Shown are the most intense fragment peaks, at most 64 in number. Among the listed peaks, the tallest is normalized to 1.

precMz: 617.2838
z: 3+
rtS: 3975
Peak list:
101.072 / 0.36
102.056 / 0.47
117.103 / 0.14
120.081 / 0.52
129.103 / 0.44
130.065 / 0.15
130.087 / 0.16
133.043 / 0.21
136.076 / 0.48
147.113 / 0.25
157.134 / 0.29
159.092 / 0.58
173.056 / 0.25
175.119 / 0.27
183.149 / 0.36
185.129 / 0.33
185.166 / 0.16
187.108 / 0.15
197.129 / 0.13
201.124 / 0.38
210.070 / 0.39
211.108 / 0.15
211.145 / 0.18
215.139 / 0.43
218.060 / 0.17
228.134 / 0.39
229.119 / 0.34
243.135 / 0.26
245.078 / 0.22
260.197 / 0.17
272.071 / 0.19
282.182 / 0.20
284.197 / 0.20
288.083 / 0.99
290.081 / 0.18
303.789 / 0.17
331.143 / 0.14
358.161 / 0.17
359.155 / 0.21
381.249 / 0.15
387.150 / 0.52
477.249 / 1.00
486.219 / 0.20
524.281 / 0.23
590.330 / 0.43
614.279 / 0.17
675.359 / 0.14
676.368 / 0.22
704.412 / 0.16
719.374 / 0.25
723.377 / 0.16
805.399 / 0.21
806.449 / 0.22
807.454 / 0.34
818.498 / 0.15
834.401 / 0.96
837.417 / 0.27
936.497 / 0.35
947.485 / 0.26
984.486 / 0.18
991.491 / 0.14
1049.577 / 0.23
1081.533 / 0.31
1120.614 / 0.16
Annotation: 477.25 (y4), 288.08 (b3), 834.40 (y7), 387.15 (b4), 102.06 (Imm-E), 129.10 (y1-H2O), 590.33 (y5), 101.07 (Imm-Q), 947.49 (y8), 173.06 (b2), 719.37 (y6), 147.11 (y1), 133.04 (Imm-C(cam)), 359.16 (a4), 486.22 (b5), 260.20 (y2), 614.28 (b6), 358.16 (int(EID)), 130.09 (y1-NH3), 331.14 (int(IGC[Carbamidomethyl]))
Possible identities:
1. DGDVVQC[Carbamidomethyl]EIDEIGC[Carbamidomethyl]IK: 99%
Mods: carbamidomethylation on C7 and carbamidomethylation on C14 | Chemical formula: C75H124N20O30S2 | Mass error: +3.4 ppm | Matched intensity: 41% | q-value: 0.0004 | Source protein: Fumarylacetoacetate hydrolase domain-containing protein 2-like (LOC116302201, A0A6P8IKK9) | Position in protein: 267-282 | Neutral mass: 1848.830 Da

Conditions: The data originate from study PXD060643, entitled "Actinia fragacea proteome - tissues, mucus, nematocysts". Sample source (organism): Actinia fragacea. SDT lysis with sonication (tissues homogenised), FASP with trypsin digestion, C18 desalting; nano-LC-MS/MS on PepMap C18 column, Q Exactive HF, positive mode, data-dependent top-15 acquisition. The sample: extract: SDT buffer protein extract, trypsin digest. The protein sample was treated with trypsin for digestion. Which instrument and fragmentation? Q Exactive HF and HCD.